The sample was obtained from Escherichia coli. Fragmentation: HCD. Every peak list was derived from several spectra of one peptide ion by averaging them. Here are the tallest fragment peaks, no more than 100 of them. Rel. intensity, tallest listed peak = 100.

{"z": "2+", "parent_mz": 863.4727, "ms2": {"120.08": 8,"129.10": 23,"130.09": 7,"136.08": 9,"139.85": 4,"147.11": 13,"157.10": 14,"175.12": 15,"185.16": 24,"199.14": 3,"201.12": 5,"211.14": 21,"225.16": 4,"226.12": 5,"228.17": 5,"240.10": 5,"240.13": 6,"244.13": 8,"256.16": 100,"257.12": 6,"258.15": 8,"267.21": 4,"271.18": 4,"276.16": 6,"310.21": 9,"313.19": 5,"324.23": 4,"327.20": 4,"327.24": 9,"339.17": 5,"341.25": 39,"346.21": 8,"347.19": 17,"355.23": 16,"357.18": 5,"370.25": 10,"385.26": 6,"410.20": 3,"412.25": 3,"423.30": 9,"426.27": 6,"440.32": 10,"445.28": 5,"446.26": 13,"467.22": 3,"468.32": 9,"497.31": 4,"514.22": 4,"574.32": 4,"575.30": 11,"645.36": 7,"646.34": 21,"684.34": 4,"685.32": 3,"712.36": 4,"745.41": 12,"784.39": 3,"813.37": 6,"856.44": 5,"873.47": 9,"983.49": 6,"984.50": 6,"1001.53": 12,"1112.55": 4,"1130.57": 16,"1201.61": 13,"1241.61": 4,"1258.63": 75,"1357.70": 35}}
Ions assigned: [(256.16, "b3"), (1258.63, "y12"), (1357.70, "y13"), (129.10, "a2"), (646.34, "y6"), (347.19, "y3"), (1130.57, "y10"), (157.10, "b2"), (1201.61, "y11"), (147.11, "y1"), (446.26, "y4"), (1001.53, "y9"), (745.41, "y7"), (575.30, "y5"), (440.32, "a5"), (468.32, "b5"), (873.47, "y8"), (258.15, "y2-H2O"), (130.09, "y1-NH3"), (984.50, "y9-NH3"), (257.12, "internal QQ"), (276.16, "y2"), (228.17, "a3"), (856.44, "y8-NH3"), (357.18, "internal VGAE"), (1241.61, "y12-NH3"), (1112.55, "y10-H2O")]
Best candidate: VGVIVGAEQQVAEVAQ(+0.98)K - firm
Modified residues: deamidation on Q16
Formula: C75H128N20O26
Monoisotopic mass: 1724.9309 Da
Cleavages seen: 15 of 16
From protein: D-methionine-binding lipoprotein MetQ (metQ, P28635)
Residues: 35-51
Residues the ladder does not order: V1-G2